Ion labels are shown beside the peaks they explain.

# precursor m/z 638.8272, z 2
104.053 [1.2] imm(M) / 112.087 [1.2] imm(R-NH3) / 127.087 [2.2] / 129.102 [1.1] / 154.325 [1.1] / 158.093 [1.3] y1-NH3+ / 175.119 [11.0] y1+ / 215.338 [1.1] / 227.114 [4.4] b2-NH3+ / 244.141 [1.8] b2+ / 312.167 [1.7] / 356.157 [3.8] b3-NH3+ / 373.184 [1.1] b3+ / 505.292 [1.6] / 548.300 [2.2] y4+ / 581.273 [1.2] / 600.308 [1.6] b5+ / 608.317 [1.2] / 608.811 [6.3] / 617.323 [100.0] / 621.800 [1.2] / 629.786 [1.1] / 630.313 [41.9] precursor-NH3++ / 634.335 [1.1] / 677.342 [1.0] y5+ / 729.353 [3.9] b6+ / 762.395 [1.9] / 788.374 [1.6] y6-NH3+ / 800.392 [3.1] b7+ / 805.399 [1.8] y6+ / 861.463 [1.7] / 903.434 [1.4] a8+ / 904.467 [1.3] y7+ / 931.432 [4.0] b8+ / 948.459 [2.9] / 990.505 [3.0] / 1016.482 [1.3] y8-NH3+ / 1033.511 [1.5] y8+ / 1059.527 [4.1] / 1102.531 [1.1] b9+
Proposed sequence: SREVQEAMK[Carbamyl]R
Assignment confidence: 90%
PTMs: carbamylation on K9
Elemental formula: C50H89N19O18S
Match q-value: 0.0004
Species: Candidatus Nitrospira
Residues the ladder does not order: S1-R2

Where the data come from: The origin of the sample is Candidatus Nitrospira inopinata. Proteins were subjected to digestion with trypsin. Precursors were fragmented using HCD; instrument: Q Exactive HF.